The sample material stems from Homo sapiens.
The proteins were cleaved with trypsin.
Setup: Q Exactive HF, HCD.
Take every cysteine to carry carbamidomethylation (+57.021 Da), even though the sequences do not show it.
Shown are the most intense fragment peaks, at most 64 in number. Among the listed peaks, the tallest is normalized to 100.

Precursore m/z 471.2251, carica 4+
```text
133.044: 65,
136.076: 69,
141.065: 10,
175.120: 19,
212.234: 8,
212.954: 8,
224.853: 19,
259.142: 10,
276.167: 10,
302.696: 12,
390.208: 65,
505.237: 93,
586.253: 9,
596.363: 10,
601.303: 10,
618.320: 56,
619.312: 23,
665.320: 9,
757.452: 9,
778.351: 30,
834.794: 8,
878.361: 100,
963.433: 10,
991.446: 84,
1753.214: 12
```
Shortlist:
1. ADRDQYELLCLDNTR - 99%
PTMs: only the fixed ones
Precursor error: +1.4 ppm
Precursor neutral mass: 1880.871 Da
Annotation: 175.120 [y1] | 276.167 [y2] | 390.208 [y3] | 505.237 [y4] | 618.320 [y5] | 778.351 [y6] | 586.253 [b5] | 878.361 [b7] | 991.446 [b8] | 259.142 [y2-NH3] | 133.044 [imm C(cam)] | 136.076 [imm Y]